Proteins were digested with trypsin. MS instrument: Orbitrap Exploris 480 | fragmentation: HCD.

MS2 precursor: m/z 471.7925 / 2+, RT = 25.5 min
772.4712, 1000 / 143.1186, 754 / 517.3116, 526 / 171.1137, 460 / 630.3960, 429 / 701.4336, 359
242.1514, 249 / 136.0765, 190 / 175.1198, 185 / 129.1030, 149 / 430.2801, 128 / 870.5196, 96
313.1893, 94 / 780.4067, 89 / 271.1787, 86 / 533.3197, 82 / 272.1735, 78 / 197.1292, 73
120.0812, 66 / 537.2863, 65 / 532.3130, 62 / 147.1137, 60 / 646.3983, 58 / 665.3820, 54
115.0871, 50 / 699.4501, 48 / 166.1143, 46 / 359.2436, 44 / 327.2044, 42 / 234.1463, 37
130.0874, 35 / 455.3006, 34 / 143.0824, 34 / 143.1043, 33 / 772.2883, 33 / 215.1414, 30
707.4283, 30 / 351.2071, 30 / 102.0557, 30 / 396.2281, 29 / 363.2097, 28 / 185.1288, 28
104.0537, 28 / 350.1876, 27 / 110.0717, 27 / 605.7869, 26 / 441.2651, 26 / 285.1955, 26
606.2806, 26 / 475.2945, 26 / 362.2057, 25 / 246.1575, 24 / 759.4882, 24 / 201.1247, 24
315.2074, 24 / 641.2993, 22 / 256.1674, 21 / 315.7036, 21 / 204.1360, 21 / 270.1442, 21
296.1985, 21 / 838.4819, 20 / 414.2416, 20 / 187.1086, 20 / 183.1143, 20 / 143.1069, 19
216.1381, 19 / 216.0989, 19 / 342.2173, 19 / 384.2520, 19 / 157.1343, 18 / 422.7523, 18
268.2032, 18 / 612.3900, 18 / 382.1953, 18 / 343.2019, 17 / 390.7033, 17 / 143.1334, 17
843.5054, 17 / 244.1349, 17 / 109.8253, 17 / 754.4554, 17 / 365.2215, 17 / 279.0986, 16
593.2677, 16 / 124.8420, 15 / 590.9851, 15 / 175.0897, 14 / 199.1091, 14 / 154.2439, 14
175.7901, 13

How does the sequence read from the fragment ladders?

For the precursor at m/z 471.7925 in charge state 2+, the neutral mass is 941.570 Da.

The y series is read from the C-terminus and starts from water plus a proton (19.018):
y1 175.1198: +156.1020 = R
y2 246.1575: +71.0377 = A
y3 359.2436: +113.0861 = L/I
y4 430.2801: +71.0365 = A
y5 517.3116: +87.0315 = S
y6 630.3960: +113.0844 = L/I
y7 701.4336: +71.0376 = A
y8 772.4712: +71.0376 = A
Whole peptide (MH+) minus the last y ion: 170.11 = a gap (could be A + V, or G + L/I, in either order)

With a proton (1.007) as the starting point, the b ladder from the N-terminus reads:
b2 171.1137: +170.1064 = a gap (could be A + V, or G + L/I, in either order)
b3 242.1514: +71.0377 = A
b4 313.1893: +71.0379 = A

What the steps support is (170.1064 Da)AALSALAR; they leave the rest open. L is written for L/I.

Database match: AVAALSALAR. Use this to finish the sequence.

AV accounts for the 170.1064 gap (calc. 170.106).
Calculated mass 941.566 Da; observed 941.570 Da.

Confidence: 0.99
Ions assigned: 115.0871 internal AA-CO, 143.0824 internal AA, 143.1186 a2, 157.1343 internal AL-CO, 171.1137 b2, 175.1198 y1, 183.1143 internal LS-H2O, 185.1288 internal AL, 201.1247 internal LS, 242.1514 b3, 246.1575 y2, 256.1674 internal AAL, 285.1955 a4, 313.1893 b4, 315.7036 y6^2+, 342.2173 y3-NH3, 343.2019 internal AALS, 359.2436 y3, 430.2801 y4, 517.3116 y5, 612.3900 y6-H2O, 630.3960 y6, 701.4336 y7, 754.4554 y8-H2O, 772.4712 y8